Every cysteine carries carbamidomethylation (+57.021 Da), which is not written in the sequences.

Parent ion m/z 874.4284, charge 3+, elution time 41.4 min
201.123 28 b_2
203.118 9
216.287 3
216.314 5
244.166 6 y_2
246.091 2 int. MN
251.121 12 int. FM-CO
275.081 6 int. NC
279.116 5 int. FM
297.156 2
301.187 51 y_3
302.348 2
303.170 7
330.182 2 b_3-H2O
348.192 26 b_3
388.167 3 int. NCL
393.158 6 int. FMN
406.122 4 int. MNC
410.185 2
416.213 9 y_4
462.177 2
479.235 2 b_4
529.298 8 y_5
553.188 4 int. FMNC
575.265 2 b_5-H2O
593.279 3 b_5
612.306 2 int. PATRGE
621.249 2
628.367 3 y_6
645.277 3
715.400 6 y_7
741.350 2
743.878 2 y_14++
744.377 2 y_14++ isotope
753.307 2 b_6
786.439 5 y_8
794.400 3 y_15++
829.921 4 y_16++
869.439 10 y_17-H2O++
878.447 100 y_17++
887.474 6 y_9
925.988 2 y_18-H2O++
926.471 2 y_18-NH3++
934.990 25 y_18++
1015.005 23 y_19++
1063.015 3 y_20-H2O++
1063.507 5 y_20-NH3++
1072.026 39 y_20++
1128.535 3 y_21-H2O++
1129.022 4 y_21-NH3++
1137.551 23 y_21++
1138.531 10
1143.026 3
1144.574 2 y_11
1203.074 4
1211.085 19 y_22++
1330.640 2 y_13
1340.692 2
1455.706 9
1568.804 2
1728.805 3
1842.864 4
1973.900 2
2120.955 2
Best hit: SIFMNCLPATRGEEQTASVIDGPK (confidence 99%)
Modified residues: only the fixed ones | Theoretical neutral mass: 2620.2625 Da | Matched intensity: 86% | Cleavages seen: 19 of 23 | Measured neutral mass: 2620.263 Da | Order not shown by the fragments: S1-I2, G12-E13, E14-Q15, P23-K24

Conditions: Origin (species): Giardia duodenalis assemblage B. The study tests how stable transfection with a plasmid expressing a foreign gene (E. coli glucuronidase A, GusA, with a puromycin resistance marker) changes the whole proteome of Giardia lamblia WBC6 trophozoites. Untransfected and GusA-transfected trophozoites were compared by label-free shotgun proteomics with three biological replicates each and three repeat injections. Sample details: strain: WBC6; material: trophozoites; genotype: wild type (untransfected); medium: modified TYI-S-33. Cleaved with trypsin. Instrument: Q Exactive HF, HCD.